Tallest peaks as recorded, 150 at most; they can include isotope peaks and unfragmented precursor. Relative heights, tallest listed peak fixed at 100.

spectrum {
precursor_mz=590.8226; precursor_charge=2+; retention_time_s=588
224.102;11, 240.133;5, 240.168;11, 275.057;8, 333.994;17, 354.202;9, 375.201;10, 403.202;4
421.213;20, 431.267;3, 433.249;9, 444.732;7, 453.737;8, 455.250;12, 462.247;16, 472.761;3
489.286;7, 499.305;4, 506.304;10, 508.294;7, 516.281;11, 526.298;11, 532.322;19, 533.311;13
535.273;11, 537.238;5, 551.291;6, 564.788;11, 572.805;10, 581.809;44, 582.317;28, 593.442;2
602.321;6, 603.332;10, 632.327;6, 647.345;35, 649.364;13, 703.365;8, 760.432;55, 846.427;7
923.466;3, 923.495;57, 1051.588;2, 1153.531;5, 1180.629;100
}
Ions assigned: 240.133 is b2-H2O+, 403.202 is b3-H2O+, 421.213 is b3+, 431.267 is y4+, 453.737 is y8-NH3++, 462.247 is y8++, 516.281 is b4-H2O+, 526.298 is y9++, 532.322 is y5+, 581.809 is precursor-H2O++, 647.345 is y6+, 760.432 is y7+, 923.495 is y8+, 1051.588 is y9+, 1180.629 is precursor+
Likeliest peptide: EKYIDTGKAR
Match confidence: 0.99
Modified residues: none; Molecular formula: C51H85N15O17; Error: +5.0 ppm; Explained intensity: 59%; Measured neutral mass: 1179.631 Da

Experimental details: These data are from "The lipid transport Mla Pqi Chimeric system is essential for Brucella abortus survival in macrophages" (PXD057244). The biological material was derived from Brucella abortus. The sample: material: cell lysate; extract: Strep-tag affinity pull-down of MpcA (MagStrep XT beads). The enzyme used for digestion was trypsin. Source instrument: timsTOF Pro.